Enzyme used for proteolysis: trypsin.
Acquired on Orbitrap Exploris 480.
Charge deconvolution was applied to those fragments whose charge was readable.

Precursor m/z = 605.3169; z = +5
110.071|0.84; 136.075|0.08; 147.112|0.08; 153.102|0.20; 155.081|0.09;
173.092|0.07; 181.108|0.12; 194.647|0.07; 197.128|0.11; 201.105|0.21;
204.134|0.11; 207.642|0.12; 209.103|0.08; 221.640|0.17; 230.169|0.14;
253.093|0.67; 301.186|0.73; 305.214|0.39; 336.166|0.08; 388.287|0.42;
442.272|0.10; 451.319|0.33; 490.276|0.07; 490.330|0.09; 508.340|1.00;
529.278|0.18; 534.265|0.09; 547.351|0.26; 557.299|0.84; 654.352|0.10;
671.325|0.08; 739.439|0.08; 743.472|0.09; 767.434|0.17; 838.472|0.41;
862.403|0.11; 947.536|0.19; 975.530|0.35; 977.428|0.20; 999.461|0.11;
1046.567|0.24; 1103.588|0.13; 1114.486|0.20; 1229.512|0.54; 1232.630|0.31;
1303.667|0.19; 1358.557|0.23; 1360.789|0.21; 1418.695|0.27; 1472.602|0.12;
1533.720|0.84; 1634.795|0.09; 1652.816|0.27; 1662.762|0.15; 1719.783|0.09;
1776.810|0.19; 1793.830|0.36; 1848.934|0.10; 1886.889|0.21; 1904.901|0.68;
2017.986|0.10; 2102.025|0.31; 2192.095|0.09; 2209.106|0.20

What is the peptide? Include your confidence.
- HDPLAHAGEADDEGGK[+304.2071]LTAPMPGK[+304.2071]: 0.99

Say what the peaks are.
m/z 110.071: imm(H)
m/z 253.093: b2+
m/z 305.214: whole tag
m/z 336.166: b6++
m/z 451.319: y1+
m/z 490.276: internal-PLAHA
m/z 490.330: y2-H2O+
m/z 508.340: y2+
m/z 534.265: b5+
m/z 547.351: internal-GGK[+304.2071]
m/z 671.325: b6+
m/z 999.461: b10+
m/z 1103.588: y16-H2O++
m/z 1114.486: b11+
m/z 1229.512: b12+
m/z 1358.557: b13+
m/z 1472.602: b15+
m/z 1886.889: b16-H2O+
m/z 1904.901: b16+
m/z 2017.986: b17+